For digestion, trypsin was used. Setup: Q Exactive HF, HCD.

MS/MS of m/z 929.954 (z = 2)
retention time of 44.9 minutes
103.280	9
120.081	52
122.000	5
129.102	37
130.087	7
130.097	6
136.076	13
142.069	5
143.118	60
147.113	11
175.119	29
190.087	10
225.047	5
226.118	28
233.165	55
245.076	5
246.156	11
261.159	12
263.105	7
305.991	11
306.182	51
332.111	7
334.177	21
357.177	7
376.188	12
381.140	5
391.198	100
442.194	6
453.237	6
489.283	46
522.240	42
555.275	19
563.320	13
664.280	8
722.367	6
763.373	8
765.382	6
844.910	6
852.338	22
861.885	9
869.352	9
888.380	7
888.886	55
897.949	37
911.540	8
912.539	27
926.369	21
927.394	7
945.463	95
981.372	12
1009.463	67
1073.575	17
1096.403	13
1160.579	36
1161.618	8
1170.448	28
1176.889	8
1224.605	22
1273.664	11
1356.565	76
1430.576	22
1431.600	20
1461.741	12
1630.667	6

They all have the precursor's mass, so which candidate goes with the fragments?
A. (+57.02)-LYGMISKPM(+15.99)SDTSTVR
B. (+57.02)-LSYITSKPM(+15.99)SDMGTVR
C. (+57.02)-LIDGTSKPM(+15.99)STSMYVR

A, peptide (+57.02)-LYGMISKPM(+15.99)SDTSTVR. Matched b and y ions: 11 for A, 4 for B and 2 for C.

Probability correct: 0.85
Peak labels: 175.119 y1, 563.320 y5, 765.382 y7, 1009.463 y9, 1224.605 y11, 763.373 y14 2+, 844.910 y15 2+, 334.177 b2, 391.198 b3, 522.240 b4, 722.367 b6, 945.463 y9-CH4SO, 1461.741 y14-CH4SO, 143.118 a1, 306.182 a2, 136.076 Imm-Y